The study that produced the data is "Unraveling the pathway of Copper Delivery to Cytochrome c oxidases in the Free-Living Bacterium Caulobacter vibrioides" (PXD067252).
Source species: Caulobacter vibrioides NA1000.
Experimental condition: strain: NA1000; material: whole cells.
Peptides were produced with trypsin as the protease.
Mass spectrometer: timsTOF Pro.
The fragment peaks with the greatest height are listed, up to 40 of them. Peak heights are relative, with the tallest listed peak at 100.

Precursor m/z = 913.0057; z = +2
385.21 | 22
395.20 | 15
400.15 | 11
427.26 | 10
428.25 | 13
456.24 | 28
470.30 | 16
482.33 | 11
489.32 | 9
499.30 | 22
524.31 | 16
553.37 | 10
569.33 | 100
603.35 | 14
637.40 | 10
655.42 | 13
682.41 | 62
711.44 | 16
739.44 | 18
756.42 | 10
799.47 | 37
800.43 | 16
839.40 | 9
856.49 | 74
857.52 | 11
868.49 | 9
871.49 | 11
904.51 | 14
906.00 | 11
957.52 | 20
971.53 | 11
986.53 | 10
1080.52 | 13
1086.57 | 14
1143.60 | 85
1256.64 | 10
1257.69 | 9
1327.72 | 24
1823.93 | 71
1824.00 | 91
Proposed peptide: LLAEAALGETGPVDLLSR (very strong, 99%)
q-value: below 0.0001
Protein's organism: Caulobacter vibrioides
Order not shown by the fragments: L1-E4, P12-V13, D14-R18
What each peak is:
385.21 | 22 [internal LAEA]
395.20 | 15 [n/a]
400.15 | 11 [n/a]
427.26 | 10 [b4+]
428.25 | 13 [n/a]
456.24 | 28 [n/a]
470.30 | 16 [y4-H2O+]
482.33 | 11 [n/a]
489.32 | 9 [n/a]
499.30 | 22 [n/a]
524.31 | 16 [n/a]
553.37 | 10 [n/a]
569.33 | 100 [b6+]
603.35 | 14 [y5+]
637.40 | 10 [n/a]
655.42 | 13 [n/a]
682.41 | 62 [b7+]
711.44 | 16 [a8+]
739.44 | 18 [b8+]
756.42 | 10 [n/a]
799.47 | 37 [y7+]
800.43 | 16 [n/a]
839.40 | 9 [n/a]
856.49 | 74 [y8+]
857.52 | 11 [n/a]
868.49 | 9 [b9+]
871.49 | 11 [n/a]
904.51 | 14 [prec-NH3++]
906.00 | 11 [n/a]
957.52 | 20 [y9+]
971.53 | 11 [n/a]
986.53 | 10 [n/a]
1080.52 | 13 [n/a]
1086.57 | 14 [y10+]
1143.60 | 85 [y11+]
1256.64 | 10 [n/a]
1257.69 | 9 [n/a]
1327.72 | 24 [y13+]
1823.93 | 71 [n/a]
1824.00 | 91 [n/a]